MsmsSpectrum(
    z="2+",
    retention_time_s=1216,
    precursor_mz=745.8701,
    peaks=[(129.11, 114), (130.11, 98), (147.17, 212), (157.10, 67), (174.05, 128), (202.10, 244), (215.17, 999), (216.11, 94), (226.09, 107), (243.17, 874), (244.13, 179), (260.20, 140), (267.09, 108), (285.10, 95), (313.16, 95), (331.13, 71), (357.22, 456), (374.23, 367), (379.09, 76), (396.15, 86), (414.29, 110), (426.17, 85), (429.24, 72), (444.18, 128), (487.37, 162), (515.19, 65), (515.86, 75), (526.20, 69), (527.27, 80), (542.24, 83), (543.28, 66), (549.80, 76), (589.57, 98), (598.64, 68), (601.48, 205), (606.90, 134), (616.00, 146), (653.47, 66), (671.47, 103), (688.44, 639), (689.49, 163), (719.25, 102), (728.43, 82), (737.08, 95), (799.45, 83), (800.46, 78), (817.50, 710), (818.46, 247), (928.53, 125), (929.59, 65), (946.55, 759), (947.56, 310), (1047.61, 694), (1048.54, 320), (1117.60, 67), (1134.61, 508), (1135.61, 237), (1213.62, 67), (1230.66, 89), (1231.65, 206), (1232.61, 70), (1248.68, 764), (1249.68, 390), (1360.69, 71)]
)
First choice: LENSTEESNLNLK
Match probability: 0.99
Modifications: none
Formula: C61H103N17O26
Calculated monoisotopic mass: 1489.7260 Da
Mass error: -0.2 ppm
Explained intensity: 77%
Bond coverage: 11 of 12
Source protein: Copper amine oxidase domain protein (Ccel_1937, B8I3E2)
Location: 231-243
Protein's organism: Ruminiclostridium cellulolyticum
Order not fixed by the main ion series: L1-E2
Peak assignments:
y1 147.17
y2 260.20
y3 374.23
y4 487.37
y5 601.48
y6 688.44
y7 817.50
y8 946.55
y9 1047.61
y10 1134.61
y11 1248.68
b2 243.17
b3 357.22
b4 444.18
y1-H2O 129.11
y6-NH3 671.47
y7-H2O 799.45
y8-H2O 928.53
y11-H2O 1230.66
y11-H2O^2+ 616.00
y12-NH3 1360.69
b4-H2O 426.17
b5-H2O 527.27
b11-H2O 1213.62
a2 215.17
b11 or y11-NH3 1231.65
precursor-H2O^2+ 737.08
y7 iso1 818.46
y8 iso1 947.56
y9 iso1 1048.54
y10 iso1 1135.61
y11 iso1 1249.68

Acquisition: Conditions of this sample: organism: Ruminiclostridium cellulolyticum + Desulfovibrio vulgaris + Methanospirillum hungatei + Methanosaeta concilii; strain: H10 + Hildenborough + JF-1 + GP6; material: cells (quad-culture cell pellet); medium: modified VM medium with 10 g/L cellulose. The proteins had been digested by trypsin. The instrument in this experiment was LTQ Orbitrap Elite; ions were fragmented by HCD. Fragments were measured at unit resolution, so match them within 0.5 m/z.